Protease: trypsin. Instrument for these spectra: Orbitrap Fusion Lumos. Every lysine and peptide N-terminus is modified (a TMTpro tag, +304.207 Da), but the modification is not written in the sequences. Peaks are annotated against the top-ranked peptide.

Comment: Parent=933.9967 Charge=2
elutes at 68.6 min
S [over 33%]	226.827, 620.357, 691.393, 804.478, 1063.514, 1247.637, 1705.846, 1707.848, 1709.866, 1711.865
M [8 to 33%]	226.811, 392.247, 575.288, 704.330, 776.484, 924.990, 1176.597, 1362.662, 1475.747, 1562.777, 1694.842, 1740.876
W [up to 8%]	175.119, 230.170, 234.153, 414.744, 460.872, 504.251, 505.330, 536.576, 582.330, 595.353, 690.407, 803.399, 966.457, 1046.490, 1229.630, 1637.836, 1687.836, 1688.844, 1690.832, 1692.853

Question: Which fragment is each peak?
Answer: {"175.119": "y1", "392.247": "b1", "504.251": "y5", "505.330": "b2", "575.288": "y6", "620.357": "b3", "691.393": "b4", "704.330": "y7", "776.484": "a5", "803.399": "y8", "804.478": "b5", "924.990": "p-H2O++", "966.457": "y9", "1046.490": "y10-NH3", "1063.514": "y10", "1176.597": "y11", "1229.630": "y12-H2O", "1247.637": "y12", "1362.662": "y13", "1475.747": "y14"}

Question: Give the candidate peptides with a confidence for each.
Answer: SIDALPYVEAGSNAR - 99%

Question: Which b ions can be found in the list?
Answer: b1, b2, b3, b4 and b5.

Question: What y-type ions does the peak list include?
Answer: y1, y5, y6, y7, y8, y9, y10, y11, y12, y13 and y14.